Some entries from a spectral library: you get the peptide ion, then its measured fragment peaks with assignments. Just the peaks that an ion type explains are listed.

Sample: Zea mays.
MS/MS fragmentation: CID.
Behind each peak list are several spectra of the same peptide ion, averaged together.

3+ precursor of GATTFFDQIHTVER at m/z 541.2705
391.154 / 115 = internal-FDQ
403.223 / 118 = y3
499.249 / 284 = y8²⁺
504.272 / 406 = y4
535.257 / 160 = p-H2O³⁺
564.275 / 129 = y9-NH3²⁺
572.782 / 732 = y9²⁺
623.312 / 88 = y5-H2O
637.808 / 249 = y10-NH3²⁺
641.326 / 854 = y5
646.316 / 999 = y10²⁺
651.308 / 185 = b12-NH3²⁺
687.830 / 110 = y11-H2O²⁺
696.838 / 369 = y11²⁺
697.338 / 391 = y11²⁺+i
747.365 / 227 = y12²⁺
754.410 / 335 = y6
882.466 / 186 = y7
997.492 / 280 = y8
1144.558 / 154 = y9
Match probability: 99%